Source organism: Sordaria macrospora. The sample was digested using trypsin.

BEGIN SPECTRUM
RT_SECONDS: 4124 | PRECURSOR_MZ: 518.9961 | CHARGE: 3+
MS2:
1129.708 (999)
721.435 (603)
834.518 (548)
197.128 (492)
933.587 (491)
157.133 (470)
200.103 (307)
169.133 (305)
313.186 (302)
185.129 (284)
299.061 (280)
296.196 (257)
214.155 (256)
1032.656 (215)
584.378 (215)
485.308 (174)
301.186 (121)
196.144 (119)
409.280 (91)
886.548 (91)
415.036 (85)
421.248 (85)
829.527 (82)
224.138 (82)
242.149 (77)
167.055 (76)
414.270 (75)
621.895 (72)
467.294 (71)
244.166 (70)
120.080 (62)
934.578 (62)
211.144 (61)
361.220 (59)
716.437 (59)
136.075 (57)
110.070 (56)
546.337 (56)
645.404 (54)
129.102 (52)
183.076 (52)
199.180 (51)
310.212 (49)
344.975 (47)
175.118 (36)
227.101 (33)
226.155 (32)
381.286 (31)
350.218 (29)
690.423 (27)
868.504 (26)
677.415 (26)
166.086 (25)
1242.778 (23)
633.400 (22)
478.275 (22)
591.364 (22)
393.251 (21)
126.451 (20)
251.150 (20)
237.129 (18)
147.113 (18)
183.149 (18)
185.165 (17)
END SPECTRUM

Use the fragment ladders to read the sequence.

Precursor: m/z 518.9961; charge: 3+; neutral mass: 1553.966 Da.

y ladder as read from the C-terminus, with water plus a proton (19.018) as the base:
y1 147.113: +128.095 = K
y2 244.166: +97.053 = P
y3 301.186: +57.020 = G
y4 414.270: +113.084 = L/I
y5 485.308: +71.038 = A
y6 584.378: +99.070 = V
y7 721.435: +137.057 = H
y8 834.518: +113.083 = L/I
y9 933.587: +99.069 = V
y10 1032.656: +99.069 = V
y11 1129.708: +97.052 = P
y12 1242.778: +113.070 = L/I
Final y -> MH+: 312.20 = perhaps R + R

b ions, from the N-terminus, starting at a proton (1.007):
b2 185.129: +184.122 = a mass that would fit A + L/I
b3 313.186: +128.057 = Q

Sequence with mass gaps: [gap 184.122]QLPVVLHVALGPK. Each L may be isoleucine.

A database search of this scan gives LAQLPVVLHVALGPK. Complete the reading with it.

184.122 = LA (calculated 184.121)
Its calculated mass is 1553.966 Da, and the precursor gives 1553.966.

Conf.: very strong
Assigned peaks:
  147.113 y1
  244.166 y2
  301.186 y3
  414.270 y4
  485.308 y5
  584.378 y6
  721.435 y7
  361.220 y7^2
  834.518 y8
  933.587 y9
  467.294 y9^2
  1032.656 y10
  1129.708 y11
  1242.778 y12
  621.895 y12^2
  185.129 b2
  313.186 b3
  129.102 y1-H2O
  226.155 y2-H2O
  677.415 y13-NH3^2
  157.133 a2
  169.133 int(PV-CO)
  183.149 int(LP-CO)
  197.128 int(PV)
  200.103 int(AQ)
  211.144 int(LP)
  214.155 int(QL-CO)
  242.149 int(QL)
  251.150 int(LH)
  296.196 int(PVV)
  310.212 int(LPV)
  350.218 int(VLH)
  409.280 int(LPVV)
  546.337 int(PVVLH)
  645.404 int(PVVLHV)
  110.070 imm H